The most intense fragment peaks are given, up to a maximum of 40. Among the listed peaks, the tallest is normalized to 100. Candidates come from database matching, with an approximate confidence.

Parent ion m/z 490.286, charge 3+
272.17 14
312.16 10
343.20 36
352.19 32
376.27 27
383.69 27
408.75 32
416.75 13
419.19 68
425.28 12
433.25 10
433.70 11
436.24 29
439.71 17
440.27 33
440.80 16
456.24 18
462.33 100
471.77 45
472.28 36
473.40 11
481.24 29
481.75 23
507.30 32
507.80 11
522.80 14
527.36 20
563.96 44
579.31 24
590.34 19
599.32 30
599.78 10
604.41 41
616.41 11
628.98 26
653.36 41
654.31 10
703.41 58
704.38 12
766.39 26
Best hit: [TMTpro]-ADIVLNNLVGH
Est. probability: 99%
Could also be: none
Modifications: a TMTpro tag on the N-terminus
Calculated monoisotopic mass: 1467.8370 Da
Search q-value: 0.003
From protein: UDP-glucose 4-epimerase (KY5_0153c, A0A291Q0G1)
Protein positions: 178-188
Taxon: Streptomyces formicae
Termini: one end was not made by the enzyme
Order taken from the database: D2-I3, G10-H11
Fragment ions: 312.16 -> y(3)+, 425.28 -> y(4)+, 653.36 -> y(6)+, 766.39 -> y(7)+, 383.69 -> y(7)++, 433.25 -> y(8)++, 376.27 -> b(1)+, 604.41 -> b(3)+, 703.41 -> b(4)+, 408.75 -> b(5)++, 522.80 -> b(7)++, 579.31 -> b(8)++, 628.98 -> b(9)++, 654.31 -> y(6)+ isotope, 704.38 -> b(4)+ isotope

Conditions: This one is from Streptomyces formicae. The sample: material: whole-cell biomass; medium: SFM agar; time: 5 days growth. Protease used: trypsin. Fragmentation was carried out by CID, with Orbitrap Eclipse as the instrument. Expect fragment mass errors of up to 0.5 m/z.